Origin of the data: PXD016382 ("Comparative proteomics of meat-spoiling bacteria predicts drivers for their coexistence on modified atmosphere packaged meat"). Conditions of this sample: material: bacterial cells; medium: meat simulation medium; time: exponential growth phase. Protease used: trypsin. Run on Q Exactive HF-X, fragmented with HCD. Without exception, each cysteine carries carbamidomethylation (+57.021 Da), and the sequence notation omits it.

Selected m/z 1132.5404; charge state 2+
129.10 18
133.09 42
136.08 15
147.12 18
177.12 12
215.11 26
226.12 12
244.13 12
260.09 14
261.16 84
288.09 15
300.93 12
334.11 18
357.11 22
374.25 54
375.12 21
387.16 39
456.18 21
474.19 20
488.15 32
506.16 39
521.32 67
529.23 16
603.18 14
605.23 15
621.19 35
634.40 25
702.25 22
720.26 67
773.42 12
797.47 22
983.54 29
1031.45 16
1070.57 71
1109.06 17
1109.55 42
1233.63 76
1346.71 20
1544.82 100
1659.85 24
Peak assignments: y1 = 147.12; y2 = 261.16; y3 = 374.25; y4 = 521.32; y5 = 634.40; y6 = 797.47; y8 = 983.54; y9 = 1070.57; y10 = 1233.63; y11 = 1346.71; y13 = 1544.82; y14 = 1659.85; b2 = 215.11; b4 = 387.16; b5 = 474.19; b7 = 720.26; b10 = 1031.45; y1-H2O = 129.10; b5-H2O = 456.18; b7-H2O = 702.25; a3 = 244.13; internal GDS = 260.09; internal DGD = 288.09; internal DSM = 334.11; internal DGDS = 375.12; Imm-Y = 136.08
First choice: VDGDSMDPTLYSGEYLFINK
Confidence in the match: secure, 99%
Modifications: none; Intensity explained: 74%; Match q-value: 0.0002; Species: Brochothrix thermosphacta; Precursor neutral mass: 2263.066 Da